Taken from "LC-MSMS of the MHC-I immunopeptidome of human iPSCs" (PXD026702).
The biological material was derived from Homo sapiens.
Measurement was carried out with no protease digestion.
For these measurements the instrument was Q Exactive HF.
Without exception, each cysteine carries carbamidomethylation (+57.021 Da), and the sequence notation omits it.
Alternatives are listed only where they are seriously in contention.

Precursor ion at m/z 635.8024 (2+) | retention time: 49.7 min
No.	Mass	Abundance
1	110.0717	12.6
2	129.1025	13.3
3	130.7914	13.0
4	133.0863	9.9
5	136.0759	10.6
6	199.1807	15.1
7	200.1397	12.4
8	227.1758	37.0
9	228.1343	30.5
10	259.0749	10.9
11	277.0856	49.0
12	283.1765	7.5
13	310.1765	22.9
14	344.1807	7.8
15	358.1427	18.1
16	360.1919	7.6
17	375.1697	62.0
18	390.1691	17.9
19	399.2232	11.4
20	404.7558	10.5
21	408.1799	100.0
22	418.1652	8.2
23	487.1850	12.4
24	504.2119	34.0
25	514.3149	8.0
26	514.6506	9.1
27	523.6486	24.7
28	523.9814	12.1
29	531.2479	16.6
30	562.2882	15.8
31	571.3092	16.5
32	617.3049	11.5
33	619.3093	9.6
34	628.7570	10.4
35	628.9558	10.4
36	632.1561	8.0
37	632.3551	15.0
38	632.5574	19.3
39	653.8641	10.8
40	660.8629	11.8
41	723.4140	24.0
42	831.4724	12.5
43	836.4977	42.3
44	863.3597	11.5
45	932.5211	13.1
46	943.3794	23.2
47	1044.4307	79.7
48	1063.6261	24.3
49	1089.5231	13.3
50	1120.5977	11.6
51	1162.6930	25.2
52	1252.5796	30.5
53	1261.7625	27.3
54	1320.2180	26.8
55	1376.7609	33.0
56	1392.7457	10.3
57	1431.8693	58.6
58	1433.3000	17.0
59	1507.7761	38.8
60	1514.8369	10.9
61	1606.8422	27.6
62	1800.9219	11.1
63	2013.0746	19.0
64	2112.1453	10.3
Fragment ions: 943.3794 -> y_8 | 1044.4307 -> y_9 | 227.1758 -> b_2 | 1089.5231 -> b_10 | 199.1807 -> a_2 | 136.0759 -> immonium Y
Suggested sequence: LLTSDDMKNAY - fairly confident, 90%
Modifications: none; Formula: C54H87N13O20S; Calculated mass: 1269.5911 Da; Error: -0.7 ppm; Explained intensity: 13%; Bond coverage: 3 of 10; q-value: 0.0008; Source protein: FAST kinase domain-containing protein 2, mitochondrial (FASTKD2, Q9NYY8); Taxon: Homo sapiens; Order taken from the database: S4-A10